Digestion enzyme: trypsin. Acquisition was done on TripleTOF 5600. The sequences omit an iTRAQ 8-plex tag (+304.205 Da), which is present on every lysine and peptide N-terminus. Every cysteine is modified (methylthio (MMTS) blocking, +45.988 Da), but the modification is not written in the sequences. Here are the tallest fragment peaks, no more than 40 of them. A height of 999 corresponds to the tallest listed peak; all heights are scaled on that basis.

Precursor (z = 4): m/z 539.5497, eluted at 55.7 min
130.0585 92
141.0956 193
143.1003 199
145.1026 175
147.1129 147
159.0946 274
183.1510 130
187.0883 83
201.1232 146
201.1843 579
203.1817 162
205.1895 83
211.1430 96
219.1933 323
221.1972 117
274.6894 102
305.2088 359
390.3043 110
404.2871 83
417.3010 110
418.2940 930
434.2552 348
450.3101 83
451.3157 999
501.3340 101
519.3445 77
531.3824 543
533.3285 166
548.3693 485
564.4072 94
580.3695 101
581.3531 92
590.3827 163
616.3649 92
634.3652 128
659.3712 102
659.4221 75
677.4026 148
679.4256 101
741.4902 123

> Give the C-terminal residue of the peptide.
K, that is, lysine.

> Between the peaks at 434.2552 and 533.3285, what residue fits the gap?
The difference is 99.0733, which corresponds to valine (V), residue mass 99.0684.

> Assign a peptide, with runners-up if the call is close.
EVTWEVLEGEVEK (secure, 99%)

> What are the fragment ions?
y1 451.3157, y2 580.3695, y3 679.4256, b1 434.2552, b2 533.3285, b3 634.3652, y9-H2O++ 659.3712, b3-H2O 616.3649, immonium W 159.0946